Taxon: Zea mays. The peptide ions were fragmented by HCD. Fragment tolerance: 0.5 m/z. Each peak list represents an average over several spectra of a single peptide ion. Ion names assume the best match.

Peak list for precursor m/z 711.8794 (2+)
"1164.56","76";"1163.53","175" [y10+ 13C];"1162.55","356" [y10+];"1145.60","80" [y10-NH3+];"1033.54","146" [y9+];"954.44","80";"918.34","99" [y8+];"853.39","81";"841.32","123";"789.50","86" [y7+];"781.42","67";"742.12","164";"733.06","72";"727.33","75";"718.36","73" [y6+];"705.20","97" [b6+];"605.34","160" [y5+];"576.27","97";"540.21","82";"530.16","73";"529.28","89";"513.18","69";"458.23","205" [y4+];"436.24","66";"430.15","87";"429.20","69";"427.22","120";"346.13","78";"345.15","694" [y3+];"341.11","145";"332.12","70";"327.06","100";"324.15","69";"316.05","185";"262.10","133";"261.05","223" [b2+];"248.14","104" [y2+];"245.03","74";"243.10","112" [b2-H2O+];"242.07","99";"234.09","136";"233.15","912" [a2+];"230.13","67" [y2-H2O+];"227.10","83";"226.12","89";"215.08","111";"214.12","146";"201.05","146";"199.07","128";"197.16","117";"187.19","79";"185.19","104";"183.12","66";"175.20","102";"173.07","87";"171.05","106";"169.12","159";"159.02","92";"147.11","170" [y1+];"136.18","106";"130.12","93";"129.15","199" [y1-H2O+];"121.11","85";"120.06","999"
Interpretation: FIEDEALFLPTK - 0.99
Modifications: none | Formula: C68H103N13O20 | Backbone bonds with an ion: 10 of 11 | Residues the ladder does not order: F1-I2